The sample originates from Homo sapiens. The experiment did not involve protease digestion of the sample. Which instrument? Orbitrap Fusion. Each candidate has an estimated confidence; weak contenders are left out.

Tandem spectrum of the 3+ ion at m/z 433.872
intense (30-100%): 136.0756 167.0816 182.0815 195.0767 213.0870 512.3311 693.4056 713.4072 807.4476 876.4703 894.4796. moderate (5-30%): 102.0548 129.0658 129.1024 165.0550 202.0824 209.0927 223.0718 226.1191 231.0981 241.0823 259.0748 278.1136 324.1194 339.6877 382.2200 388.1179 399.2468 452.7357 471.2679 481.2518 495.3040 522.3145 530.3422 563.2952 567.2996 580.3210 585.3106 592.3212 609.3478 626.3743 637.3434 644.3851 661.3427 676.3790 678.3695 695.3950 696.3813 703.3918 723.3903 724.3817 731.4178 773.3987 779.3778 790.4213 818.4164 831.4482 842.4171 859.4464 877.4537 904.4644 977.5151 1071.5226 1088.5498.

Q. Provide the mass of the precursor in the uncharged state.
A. The calculation (m/z − 1.00728) × 3 returns 1298.594 Da.

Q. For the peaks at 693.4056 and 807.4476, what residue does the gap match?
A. The observed gap, 114.0420, agrees with the residue mass of asparagine (N), 114.0429.

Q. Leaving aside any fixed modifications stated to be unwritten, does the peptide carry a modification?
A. Affirmative: oxidation on M3.

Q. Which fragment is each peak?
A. a_1 at 102.0548; Imm-Y at 136.0756; y_1 at 182.0815; internal-SN at 202.0824; a_2 at 231.0981; b_2-H2O at 241.0823; b_3-H2O at 388.1179; internal-RNK at 399.2468; internal-SNLR at 471.2679; internal-LRNK at 512.3311; y_4-NH3 at 563.2952; y_4 at 580.3210; y_5-NH3 at 676.3790; y_5 at 693.4056; y_6-NH3 at 790.4213; y_6 at 807.4476; y_7-H2O at 876.4703; y_7-NH3 at 877.4537; y_7 at 894.4796; y_8-CH4SO at 977.5151

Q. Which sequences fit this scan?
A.
1. EEM[Oxidation]SNLRNKY: 0.99

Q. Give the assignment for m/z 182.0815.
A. It is y_1 at m/z 182.0815: the last residue (Y), charge 1+.

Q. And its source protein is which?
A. Desmoplakin (DSP, P15924), residues 1201 to 1210.

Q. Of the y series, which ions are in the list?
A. y1, y4, y5, y6 and y7.